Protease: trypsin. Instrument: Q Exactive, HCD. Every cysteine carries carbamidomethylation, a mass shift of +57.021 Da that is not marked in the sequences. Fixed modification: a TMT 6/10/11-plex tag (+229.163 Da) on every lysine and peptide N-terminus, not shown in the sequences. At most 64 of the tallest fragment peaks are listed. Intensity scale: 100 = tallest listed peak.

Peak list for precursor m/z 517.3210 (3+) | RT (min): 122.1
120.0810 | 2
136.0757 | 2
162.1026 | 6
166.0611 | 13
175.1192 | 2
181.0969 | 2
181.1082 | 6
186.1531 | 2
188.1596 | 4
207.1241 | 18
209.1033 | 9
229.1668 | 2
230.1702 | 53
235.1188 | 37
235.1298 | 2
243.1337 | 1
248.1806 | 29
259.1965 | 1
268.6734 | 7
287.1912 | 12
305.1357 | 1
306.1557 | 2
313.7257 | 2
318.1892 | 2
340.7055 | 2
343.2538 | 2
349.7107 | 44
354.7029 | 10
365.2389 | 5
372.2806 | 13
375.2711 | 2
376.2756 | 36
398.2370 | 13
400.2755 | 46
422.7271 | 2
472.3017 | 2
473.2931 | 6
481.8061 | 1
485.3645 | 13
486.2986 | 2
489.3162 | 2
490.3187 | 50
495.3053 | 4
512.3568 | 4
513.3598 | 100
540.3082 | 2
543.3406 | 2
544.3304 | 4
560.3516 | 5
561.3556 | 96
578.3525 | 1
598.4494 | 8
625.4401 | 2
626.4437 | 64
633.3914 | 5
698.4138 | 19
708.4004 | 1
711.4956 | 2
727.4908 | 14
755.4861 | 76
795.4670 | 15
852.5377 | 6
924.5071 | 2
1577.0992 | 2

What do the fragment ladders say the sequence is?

The precursor is at m/z 517.3210, its charge is 3+, and its neutral mass is 1548.941 Da.

y fragments, read from the C-terminus, starting with one water and one proton (19.018):
y1 376.2756: +357.2578 = K(+229.16)
y2 490.3187: +114.0431 = N
y3 561.3556: +71.0369 = A
y4 698.4138: +137.0582 = H
y5 795.4670: +97.0532 = P
y6 924.5071: +129.0401 = E
Whole peptide (MH+) minus the last y ion: 625.44 = an open gap

The b ions, taken from the N-terminus, build up from a proton (1.007):
b1 287.1912: +286.1839 = G with the terminal +229.16
b2 400.2755: +113.0843 = L/I
b3 513.3598: +113.0843 = L/I
b4 626.4437: +113.0839 = L/I
b5 755.4861: +129.0424 = E
b6 852.5377: +97.0516 = P

The sequence assigned to this spectrum is GLLLEPHANK, and its computed mass is 1548.939 Da. The steps do not tell L from I, so the letters chosen there are not shown by the ladders.

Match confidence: 99%
Labelled peaks: {"y1 +K": 376.2756, "y2 +N": 490.3187, "y3 +A": 561.3556, "y4 +H": 698.4138, "y4++": 349.7107, "y5 +P": 795.4670, "y5++": 398.2370, "y6 +E": 924.5071, "b1 +G": 287.1912, "b2 +L": 400.2755, "b3 +L": 513.3598, "b4 +L": 626.4437, "b5 +E": 755.4861, "b6 +P": 852.5377, "b7++ +H": 495.3053, "y2-NH3": 473.2931, "y3-NH3": 544.3304, "b7-H2O++": 486.2986, "a1": 259.1965, "a2": 372.2806, "a3": 485.3645, "a4": 598.4494, "a5": 727.4908, "int. HA-CO": 181.1082, "int. PH-CO": 207.1241, "int. HA": 209.1033, "int. PH": 235.1188, "int. LE": 243.1337, "int. PHA": 306.1557, "tag ion": 230.1702}